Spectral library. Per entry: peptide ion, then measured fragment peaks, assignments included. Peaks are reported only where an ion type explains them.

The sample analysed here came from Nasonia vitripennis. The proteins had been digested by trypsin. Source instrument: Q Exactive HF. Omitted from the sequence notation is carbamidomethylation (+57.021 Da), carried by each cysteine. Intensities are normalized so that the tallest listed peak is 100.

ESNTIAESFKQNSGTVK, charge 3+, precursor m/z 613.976
(129.102 83) <y1-18>
(130.086 19) <y1-17>
(147.112 28) <y1>
(187.143 8) <int(TI-28)>
(189.086 8) <a2>
(199.072 12) <b2-18>
(201.122 7) <int(TV)>
(215.138 10) <int(TI)>
(246.179 7) <y2>
(313.114 9) <b3-18>
(414.159 22) <b4-18>
(548.294 19) <y10^2>
(603.809 11) <y11-18^2>
(604.308 13) <y11-17^2>
(605.327 12) <y6>
(639.328 9) <y12-18^2>
(639.822 9) <y12-17^2>
(648.331 100) <y12^2>
(704.872 27) <y13^2>
(716.357 7) <y7-17>
(733.380 15) <y7>
(755.399 15) <y14^2>
(797.879 7) <b15^2>
(812.422 10) <y15^2>
(861.479 11) <y8>
(1095.588 10) <y10>
Posterior probability: 99%

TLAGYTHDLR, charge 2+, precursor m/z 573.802
(86.097 62) <Imm-L/I>
(88.039 10) <Imm-D>
(110.071 11) <Imm-H>
(136.075 82) <Imm-Y>
(175.118 27) <y1>
(187.144 100) <a2>
(215.139 44) <b2>
(288.202 36) <y2>
(431.213 8) <y7^2>
(466.731 19) <y8^2>
(540.285 8) <y4>
(564.793 8) <prec-18^2>
(565.285 7) <prec-17^2>
(641.332 10) <y5>
(804.396 7) <y6>
(861.418 26) <y7>
(932.455 52) <y8>
Posterior probability: 90%

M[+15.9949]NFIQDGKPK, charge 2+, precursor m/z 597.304
(84.045 13) <Imm-Q-17>
(84.081 50) <Imm-K-17>
(86.097 88) <Imm-L/I>
(120.080 15) <Imm-F>
(129.101 100) <y1-18>
(130.086 21) <y1-17>
(147.112 55) <y1>
(242.149 23) <int(IQ)>
(244.164 63) <y2>
(262.085 23) <b2>
(409.154 41) <b3>
(522.239 14) <b4>
(565.301 14) <prec-64^2>
(672.365 14) <y6>
(785.442 24) <y7>
(932.506 14) <y8>
Posterior probability: 99%